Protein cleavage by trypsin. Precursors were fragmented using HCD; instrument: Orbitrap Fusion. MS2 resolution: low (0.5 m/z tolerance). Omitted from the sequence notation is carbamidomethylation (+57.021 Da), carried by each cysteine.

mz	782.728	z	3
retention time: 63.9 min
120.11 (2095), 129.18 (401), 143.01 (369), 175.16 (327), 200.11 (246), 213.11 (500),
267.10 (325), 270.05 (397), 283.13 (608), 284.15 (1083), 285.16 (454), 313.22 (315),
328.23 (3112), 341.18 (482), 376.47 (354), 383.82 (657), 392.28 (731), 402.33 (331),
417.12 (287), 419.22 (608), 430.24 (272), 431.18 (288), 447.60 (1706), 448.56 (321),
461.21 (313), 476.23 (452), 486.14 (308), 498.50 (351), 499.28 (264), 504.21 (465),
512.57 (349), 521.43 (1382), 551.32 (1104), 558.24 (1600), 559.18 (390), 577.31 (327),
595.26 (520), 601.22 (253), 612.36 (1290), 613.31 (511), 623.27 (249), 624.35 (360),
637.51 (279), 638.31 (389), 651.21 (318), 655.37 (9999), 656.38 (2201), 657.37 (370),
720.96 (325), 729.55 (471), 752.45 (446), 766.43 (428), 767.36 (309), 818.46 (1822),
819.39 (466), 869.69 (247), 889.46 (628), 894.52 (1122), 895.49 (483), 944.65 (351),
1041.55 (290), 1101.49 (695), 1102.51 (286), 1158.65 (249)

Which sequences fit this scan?
AAGLKGNPGQFFGPDAYPPSAQR - 99%

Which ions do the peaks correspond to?
- 175.16: y1
- 461.21: y4
- 558.24: y5
- 655.37: y6
- 328.23: y6++
- 818.46: y7
- 889.46: y8
- 1101.49: y10
- 551.32: y10++
- 1158.65: y11
- 143.01: b2
- 200.11: b3
- 313.22: b4
- 612.36: b7
- 766.43: b9
- 894.52: b10
- 447.60: b10++
- 1041.55: b11
- 521.43: b11++
- 638.31: y6-NH3
- 120.11: imm(F)
- 559.18: y5 iso1
- 613.31: b7 iso1
- 656.38: y6 iso1
- 895.49: b10 iso1